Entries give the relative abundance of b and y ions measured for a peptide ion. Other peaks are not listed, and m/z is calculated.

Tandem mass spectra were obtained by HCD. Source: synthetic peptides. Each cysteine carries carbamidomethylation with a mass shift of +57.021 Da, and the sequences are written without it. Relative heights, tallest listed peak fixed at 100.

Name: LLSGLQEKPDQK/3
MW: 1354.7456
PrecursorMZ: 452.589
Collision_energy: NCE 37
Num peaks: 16
147.113 23 y1+
227.175 19 b2+
275.171 54 y2+
371.229 2 b4+
390.198 12 y3+
436.727 3 y7++
487.251 100 y4+
493.269 4 y8++
521.780 3 y9++
565.296 10 y10++
615.346 27 y5+
744.389 20 y6+
872.447 11 y7+
985.531 2 y8+
1042.553 3 y9+
1129.585 2 y10+

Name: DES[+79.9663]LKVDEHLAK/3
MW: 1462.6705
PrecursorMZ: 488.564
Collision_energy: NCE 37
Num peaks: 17
147.113 100 y1+
218.150 60 y2+
234.650 28 y4++
245.077 16 b2+
299.171 19 y5++
331.234 45 y3+
356.685 10 y6++
406.219 23 y7++
412.075 5 b3+
468.293 49 y4+
470.267 22 y8++
526.809 3 y9++
597.336 21 y5+
610.308 3 y10++
712.362 52 y6+
811.431 54 y7+
939.526 9 y8+

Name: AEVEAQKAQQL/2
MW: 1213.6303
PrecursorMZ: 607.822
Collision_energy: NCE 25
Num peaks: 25
132.102 4 y1+
201.087 100 b2+
260.160 32 y2+
300.155 47 b3+
388.219 6 y3+
393.727 2 y7++
414.217 1 b8++
429.198 23 b4+
458.248 2 y8++
459.256 4 y4+
478.246 11 b9++
500.235 13 b5+
507.783 32 y9++
542.275 24 b10++
572.304 1 y10++
587.351 20 y5+
628.294 9 b6+
715.410 18 y6+
756.389 4 b7+
786.447 34 y7+
827.426 9 b8+
915.489 32 y8+
955.484 24 b9+
1014.558 15 y9+
1083.543 2 b10+

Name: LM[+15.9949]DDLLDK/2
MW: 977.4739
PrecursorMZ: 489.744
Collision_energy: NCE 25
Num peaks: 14
147.113 12 y1+
261.127 20 b2+
262.140 19 y2+
375.224 8 y3+
376.154 5 b3+
433.202 19 y7++
488.308 10 y4+
491.181 9 b4+
603.335 10 y5+
604.265 8 b5+
717.349 3 b6+
718.362 100 y6+
832.376 3 b7+
865.397 63 y7+

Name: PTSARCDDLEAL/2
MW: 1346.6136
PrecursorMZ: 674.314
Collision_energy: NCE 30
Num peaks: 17
132.102 53 y1+
199.108 22 b2+
203.139 57 y2+
286.140 10 b3+
332.182 6 y3+
452.185 95 b8++
508.727 45 b9++
513.278 5 b5+
573.248 100 b10++
608.767 63 b11++
788.336 8 b7+
903.362 48 b8+
1016.447 50 b9+
1145.489 65 b10+
1149.521 13 y10+
1216.526 16 b11+
1250.568 11 y11+

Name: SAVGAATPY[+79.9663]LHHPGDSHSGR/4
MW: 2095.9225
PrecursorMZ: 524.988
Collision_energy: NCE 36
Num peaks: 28
159.076 35 b2+
175.119 6 y1+
232.140 2 y2+
258.145 7 b3+
272.135 3 y5++
315.166 3 b4+
319.172 7 y3+
358.160 3 y7++
386.203 2 b5+
406.686 53 y8++
456.231 4 y4+
475.215 13 y9++
513.888 65 y13+++
543.263 33 y5+
543.745 8 y10++
547.570 9 y14+++
547.907 11 b16+++
600.287 4 y11++
658.290 8 y6+
715.312 13 y7+
721.802 15 y12++
770.328 62 y13++
812.365 100 y8+
820.852 8 y14++
821.357 10 b16++
856.370 2 y15++
949.423 23 y9+
1086.482 8 y10+

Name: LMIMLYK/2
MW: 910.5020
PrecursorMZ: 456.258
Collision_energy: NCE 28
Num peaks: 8
147.113 20 y1+
245.132 34 b2+
310.176 29 y2+
358.216 15 b3+
423.260 22 y3+
554.301 20 y4+
667.385 100 y5+
798.425 54 y6+

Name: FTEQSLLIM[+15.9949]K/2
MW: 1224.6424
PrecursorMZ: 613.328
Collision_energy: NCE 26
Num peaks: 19
147.113 12 y1+
249.123 63 b2+
294.148 46 y2+
378.166 9 b3+
407.232 42 y3+
424.749 4 y7++
489.270 10 y8++
506.225 13 b4+
520.316 47 y4+
539.794 17 y9++
593.257 7 b5+
633.400 28 y5+
706.341 6 b6+
720.432 75 y6+
819.425 7 b7+
848.491 54 y7+
932.509 5 b8+
977.534 100 y8+
1078.581 26 y9+

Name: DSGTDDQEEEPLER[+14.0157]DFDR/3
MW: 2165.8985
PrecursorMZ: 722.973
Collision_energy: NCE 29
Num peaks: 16
175.119 30 y1+
203.066 34 b2+
260.088 5 b3+
361.135 20 b4+
361.683 4 y5++
437.214 18 y3+
476.162 9 b5+
531.272 72 y8++
595.794 39 y9++
660.315 54 y10++
724.836 81 y11++
788.866 59 y12++
846.379 68 y13++
903.892 100 y14++
954.416 28 y15++
982.927 48 y16++

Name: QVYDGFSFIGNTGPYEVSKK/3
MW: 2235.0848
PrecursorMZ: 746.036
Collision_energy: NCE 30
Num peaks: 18
147.113 24 y1+
228.134 30 b2+
391.198 5 b3+
454.248 8 y8++
561.793 15 y10++
563.246 7 b5+
590.304 24 y11++
646.846 13 y12++
710.314 7 b6+
720.380 6 y13++
797.346 20 b7+
923.455 6 y17++
944.415 30 b8+
1004.986 5 y18++
1122.579 27 y10+
1179.600 100 y11+
1292.684 17 y12+
1526.785 5 y14+